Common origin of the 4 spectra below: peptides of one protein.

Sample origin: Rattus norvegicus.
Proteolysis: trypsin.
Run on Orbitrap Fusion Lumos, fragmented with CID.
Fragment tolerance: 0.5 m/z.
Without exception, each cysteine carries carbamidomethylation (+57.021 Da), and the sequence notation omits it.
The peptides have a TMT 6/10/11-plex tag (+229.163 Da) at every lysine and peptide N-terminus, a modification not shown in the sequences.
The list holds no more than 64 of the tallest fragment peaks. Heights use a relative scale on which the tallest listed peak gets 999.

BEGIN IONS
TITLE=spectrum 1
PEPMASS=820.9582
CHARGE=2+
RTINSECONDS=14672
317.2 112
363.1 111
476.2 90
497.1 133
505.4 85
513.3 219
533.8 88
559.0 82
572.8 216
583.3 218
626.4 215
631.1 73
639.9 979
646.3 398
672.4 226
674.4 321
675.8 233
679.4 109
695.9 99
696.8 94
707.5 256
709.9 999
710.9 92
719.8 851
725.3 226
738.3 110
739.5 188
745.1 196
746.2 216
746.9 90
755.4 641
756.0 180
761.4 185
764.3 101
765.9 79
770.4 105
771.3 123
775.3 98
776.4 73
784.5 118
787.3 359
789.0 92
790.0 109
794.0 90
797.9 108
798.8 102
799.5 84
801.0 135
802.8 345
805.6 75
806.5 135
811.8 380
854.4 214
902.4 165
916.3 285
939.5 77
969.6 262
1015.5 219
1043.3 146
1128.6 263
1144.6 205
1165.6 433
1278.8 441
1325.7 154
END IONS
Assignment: SPVLLDDPVLCAI
Reliability: secure
Annotation: 317.2 b1+; 363.1 y3+; 476.2 y4+; 513.3 b3+; 626.4 b4+; 672.4 y6+; 739.5 b5+; 787.3 y7+; 811.8 precursor-H2O++; 854.4 b6+; 902.4 y8+; 969.6 b7+; 1015.5 y9+; 1128.6 y10+; 1165.6 b9+; 1278.8 b10+

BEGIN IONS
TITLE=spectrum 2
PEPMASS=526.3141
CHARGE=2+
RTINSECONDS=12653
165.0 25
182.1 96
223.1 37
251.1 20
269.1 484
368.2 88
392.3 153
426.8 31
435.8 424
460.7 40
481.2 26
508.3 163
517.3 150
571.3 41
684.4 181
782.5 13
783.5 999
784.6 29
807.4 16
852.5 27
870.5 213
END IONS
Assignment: DIILVSY
Reliability: secure
Annotation: 165.0 y1-NH3+; 182.1 y1+; 251.1 y2-H2O+; 269.1 y2+; 368.2 y3+; 481.2 y4+; 517.3 precursor-H2O++; 571.3 b3+; 684.4 b4+; 783.5 b5+; 784.6 b5+ iso1; 852.5 b6-H2O+; 870.5 b6+

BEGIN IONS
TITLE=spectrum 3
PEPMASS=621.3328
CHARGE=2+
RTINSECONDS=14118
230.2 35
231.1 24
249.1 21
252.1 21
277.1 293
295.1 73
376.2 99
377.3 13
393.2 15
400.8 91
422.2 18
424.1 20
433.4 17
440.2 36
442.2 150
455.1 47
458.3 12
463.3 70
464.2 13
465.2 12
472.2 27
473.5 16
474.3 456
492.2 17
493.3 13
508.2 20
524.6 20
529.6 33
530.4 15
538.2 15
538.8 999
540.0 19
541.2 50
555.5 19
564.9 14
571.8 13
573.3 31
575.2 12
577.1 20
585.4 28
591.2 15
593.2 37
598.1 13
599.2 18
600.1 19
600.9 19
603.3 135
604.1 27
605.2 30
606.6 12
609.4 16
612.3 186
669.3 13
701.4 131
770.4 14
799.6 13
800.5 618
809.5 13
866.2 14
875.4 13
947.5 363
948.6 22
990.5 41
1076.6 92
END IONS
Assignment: ELTQVFEF
Reliability: secure
Annotation: 277.1 y2-H2O+; 295.1 y2+; 442.2 y3+; 472.2 b2+; 541.2 y4+; 573.3 b3+; 612.3 precursor-H2O++; 701.4 b4+; 800.5 b5+; 947.5 b6+; 948.6 b6+ iso1; 1076.6 b7+

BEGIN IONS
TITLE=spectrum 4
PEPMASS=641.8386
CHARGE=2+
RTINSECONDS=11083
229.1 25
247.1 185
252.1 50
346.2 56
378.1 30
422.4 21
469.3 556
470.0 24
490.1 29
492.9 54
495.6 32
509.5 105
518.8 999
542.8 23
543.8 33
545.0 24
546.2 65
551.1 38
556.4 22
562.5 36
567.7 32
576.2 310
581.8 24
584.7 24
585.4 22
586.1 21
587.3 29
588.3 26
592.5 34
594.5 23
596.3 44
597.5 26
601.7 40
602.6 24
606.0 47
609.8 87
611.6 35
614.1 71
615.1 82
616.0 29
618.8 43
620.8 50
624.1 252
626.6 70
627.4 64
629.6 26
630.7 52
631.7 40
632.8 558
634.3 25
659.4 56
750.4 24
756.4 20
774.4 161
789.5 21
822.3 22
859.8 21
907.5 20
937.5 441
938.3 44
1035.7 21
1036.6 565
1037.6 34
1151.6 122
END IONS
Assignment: STQLDYVDL
Reliability: secure
Annotation: 229.1 y2-H2O+; 247.1 y2+; 346.2 y3+; 632.8 precursor-H2O++; 659.4 b4+; 756.4 b5-H2O+; 774.4 b5+; 937.5 b6+; 938.3 b6+ iso1; 1036.6 b7+; 1037.6 b7+ iso1; 1151.6 b8+

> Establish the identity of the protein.
3-alpha-hydroxysteroid dehydrogenase (Akr1c9, P23457).

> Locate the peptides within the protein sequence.
STQLDYVDL (105-113), DIILVSY (210-216), SPVLLDDPVLCAI (232-244), ELTQVFEF (279-286).

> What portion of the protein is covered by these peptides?
Sequence coverage is 11% (37 of 322 residues).